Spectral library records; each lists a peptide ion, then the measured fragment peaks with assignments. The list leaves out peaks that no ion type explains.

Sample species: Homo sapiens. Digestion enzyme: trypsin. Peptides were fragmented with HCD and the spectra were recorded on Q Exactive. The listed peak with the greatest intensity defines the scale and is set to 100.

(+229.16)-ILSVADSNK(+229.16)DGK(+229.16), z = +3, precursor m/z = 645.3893
230.17 ... 100 = intact tag
315.26 ... 26 = a1
343.25 ... 30 = b1
376.28 ... 19 = y1
433.30 ... 33 = y2
453.30 ... 4 = y4^2
456.34 ... 11 = b2
543.37 ... 13 = b3
548.32 ... 7 = y3
553.83 ... 19 = y6^2
639.38 ... 3 = prec-H2O^3
639.72 ... 5 = prec-NH3^3
642.44 ... 4 = b4
696.40 ... 4 = y9^2
713.48 ... 4 = b5
739.91 ... 8 = y10^2
751.44 ... 8 = b10^2
796.46 ... 16 = y11^2
828.50 ... 12 = b6
Probability: 99%

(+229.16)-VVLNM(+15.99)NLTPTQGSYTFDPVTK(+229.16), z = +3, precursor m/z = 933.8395
101.07 ... 10 = Imm-Q
120.08 ... 12 = Imm-F
136.08 ... 15 = Imm-Y
169.13 ... 5 = int PV-CO
171.11 ... 9 = int TP-CO
181.10 ... 8 = int TP-H2O
197.13 ... 4 = int PV
199.11 ... 10 = int TP
230.11 ... 4 = int TQ
230.17 ... 28 = intact tag
262.08 ... 3 = int NM(+15.99)
301.24 ... 5 = a1
309.15 ... 12 = int PTQ-H2O
327.16 ... 12 = int PTQ
329.24 ... 12 = b1
337.23 ... 3 = y4^2
376.27 ... 24 = y1
384.19 ... 4 = int PTQG
428.31 ... 19 = b2
477.32 ... 32 = y2
541.39 ... 20 = b3
576.39 ... 8 = y3
627.44 ... 4 = a4
655.43 ... 31 = b4
673.44 ... 100 = y4
738.47 ... 5 = b5-CH4SO
788.47 ... 14 = y5
802.47 ... 7 = b5
852.51 ... 10 = b6-CH4SO
916.51 ... 14 = b6
935.54 ... 7 = y6
965.60 ... 8 = b7-CH4SO
1029.59 ... 10 = b7
1036.58 ... 10 = y7
1066.64 ... 9 = b8-CH4SO
1130.64 ... 15 = b8
1199.65 ... 3 = y8
1343.70 ... 4 = y10
1669.85 ... 3 = y13
Probability: 99%

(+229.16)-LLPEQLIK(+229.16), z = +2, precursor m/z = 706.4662
101.07 ... 6 = Imm-Q
102.06 ... 6 = Imm-E
227.10 ... 6 = int PE
230.17 ... 88 = intact tag
315.26 ... 37 = a1
343.25 ... 100 = b1
355.16 ... 17 = int PEQ
376.27 ... 53 = y1
428.34 ... 12 = a2
456.34 ... 58 = b2
468.24 ... 13 = int LPEQ
489.36 ... 21 = y2
581.33 ... 5 = int PEQLI
602.44 ... 12 = y3
682.43 ... 8 = b4
713.47 ... 4 = y4-NH3
730.50 ... 10 = y4
810.49 ... 12 = b5
859.54 ... 7 = y5
923.57 ... 10 = b6
956.60 ... 56 = y6
1036.66 ... 6 = b7
1069.68 ... 15 = y7
Probability: 90%
Close rivals: (+229.16)-LLPEQIIK(+229.16) 5%

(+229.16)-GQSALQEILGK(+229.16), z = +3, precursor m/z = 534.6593
101.07 ... 21 = Imm-Q
102.06 ... 10 = Imm-E
143.12 ... 6 = int LG-CO
171.11 ... 3 = int LG
230.11 ... 4 = int QE-CO
230.17 ... 23 = intact tag
240.10 ... 5 = int QE-H2O
242.15 ... 7 = int LQ
258.11 ... 15 = int QE
287.19 ... 3 = b1
371.19 ... 3 = int LQE
376.27 ... 20 = y1
415.25 ... 8 = b2
433.30 ... 100 = y2
474.29 ... 3 = a3
484.27 ... 8 = b3-H2O
502.28 ... 23 = b3
545.32 ... 13 = a4
546.38 ... 64 = y3
555.31 ... 6 = b4-H2O
573.32 ... 85 = b4
658.41 ... 9 = a5
659.46 ... 12 = y4
686.40 ... 44 = b5
786.47 ... 4 = a6
788.51 ... 8 = y5
814.46 ... 24 = b6
915.51 ... 7 = a7
943.50 ... 31 = b7
Probability: 99%

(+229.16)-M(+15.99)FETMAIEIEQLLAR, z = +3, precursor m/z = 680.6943
101.07 ... 22 = Imm-Q
102.06 ... 26 = Imm-E
104.05 ... 99 = Imm-M
112.09 ... 6 = Imm-R-NH3
120.08 ... 85 = Imm-F
157.13 ... 23 = int AI-CO
158.09 ... 15 = y1-NH3
175.12 ... 82 = y1
185.13 ... 15 = int AI
215.14 ... 39 = int IE-CO
229.13 ... 18 = y2-NH3
230.17 ... 44 = intact tag
240.10 ... 16 = int EQ-H2O
242.15 ... 6 = int QL
243.13 ... 39 = int IE
246.16 ... 35 = y2
258.11 ... 26 = int EQ
353.18 ... 12 = int IEQ-H2O
359.24 ... 38 = y3
371.19 ... 37 = int IEQ
377.21 ... 15 = b1
472.32 ... 21 = y4
524.27 ... 19 = b2
583.36 ... 6 = y5-NH3
589.32 ... 24 = b3-CH4SO
600.38 ... 56 = y5
653.31 ... 21 = b3
690.36 ... 42 = b4-CH4SO
711.41 ... 13 = y6-H2O
729.42 ... 69 = y6
736.35 ... 40 = b4-H2O
754.36 ... 100 = b4
821.41 ... 39 = b5-CH4SO
842.51 ... 66 = y7
885.40 ... 49 = b5
892.44 ... 41 = b6-CH4SO
953.54 ... 12 = y8-H2O
956.44 ... 77 = b6
971.55 ... 63 = y8
1005.53 ... 7 = b7-CH4SO
1084.63 ... 26 = y9
1134.56 ... 7 = b8-CH4SO
1155.66 ... 15 = y10
1198.57 ... 11 = b8
Probability: 99%